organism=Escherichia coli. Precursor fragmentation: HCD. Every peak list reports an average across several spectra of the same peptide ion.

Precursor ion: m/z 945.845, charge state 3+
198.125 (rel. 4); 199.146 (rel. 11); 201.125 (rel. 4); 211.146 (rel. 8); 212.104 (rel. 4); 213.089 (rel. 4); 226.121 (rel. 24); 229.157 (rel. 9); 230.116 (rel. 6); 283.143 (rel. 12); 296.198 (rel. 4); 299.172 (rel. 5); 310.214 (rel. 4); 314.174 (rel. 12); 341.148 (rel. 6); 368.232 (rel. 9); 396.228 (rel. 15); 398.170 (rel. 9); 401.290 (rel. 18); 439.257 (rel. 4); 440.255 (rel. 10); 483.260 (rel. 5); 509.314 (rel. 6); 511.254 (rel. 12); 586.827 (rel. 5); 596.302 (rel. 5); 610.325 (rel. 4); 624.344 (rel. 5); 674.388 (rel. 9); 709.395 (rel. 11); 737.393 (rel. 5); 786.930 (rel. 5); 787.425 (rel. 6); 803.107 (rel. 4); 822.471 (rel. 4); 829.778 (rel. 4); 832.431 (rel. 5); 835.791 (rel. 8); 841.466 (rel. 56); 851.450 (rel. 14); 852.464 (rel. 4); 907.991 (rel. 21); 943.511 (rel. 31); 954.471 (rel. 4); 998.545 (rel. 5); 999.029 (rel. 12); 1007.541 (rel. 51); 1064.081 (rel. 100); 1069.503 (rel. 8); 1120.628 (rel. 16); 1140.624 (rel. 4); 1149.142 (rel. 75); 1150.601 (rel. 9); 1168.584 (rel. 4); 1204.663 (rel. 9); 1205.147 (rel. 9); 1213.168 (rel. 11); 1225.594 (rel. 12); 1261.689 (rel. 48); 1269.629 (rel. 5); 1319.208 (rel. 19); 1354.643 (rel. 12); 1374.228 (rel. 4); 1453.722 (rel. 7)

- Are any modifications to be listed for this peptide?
  Nope.

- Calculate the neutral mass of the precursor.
  Neutral mass = 3 × (m/z − 1.00728) = 2834.513 Da.

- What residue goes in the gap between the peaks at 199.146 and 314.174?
  The residue mass of aspartate (D) is 115.027, which matches the gap of 115.028.

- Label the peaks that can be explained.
  y3+ at 401.290, y6+ at 674.388, y11++ at 586.827, y14++ at 737.393, y15++ at 786.930, y16++ at 851.450, y17++ at 907.991, y18++ at 943.511, y19++ at 1007.541, y20++ at 1064.081, y21++ at 1120.628, y22++ at 1149.142, y23++ at 1213.168, y24++ at 1261.689, y24+++ at 841.466, y25++ at 1319.208, b2+ at 199.146, b3+ at 314.174, b7+ at 709.395, y19-NH3++ at 999.029, y22-NH3++ at 1140.624, y23-NH3++ at 1204.663, int. PQ-CO at 198.125, int. VT at 201.125, int. DP at 213.089, int. PQ at 226.121, int. PQG at 283.143, int. QGI at 299.172, int. DPQ at 341.148, int. PQGI at 396.228, int. DPQG at 398.170, int. PQGII at 509.314, y15++ isotope at 787.425, y23-NH3++ isotope at 1205.147

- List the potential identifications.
    VVDPQGIIQAIEVTAEGIGRDASDLLR, confident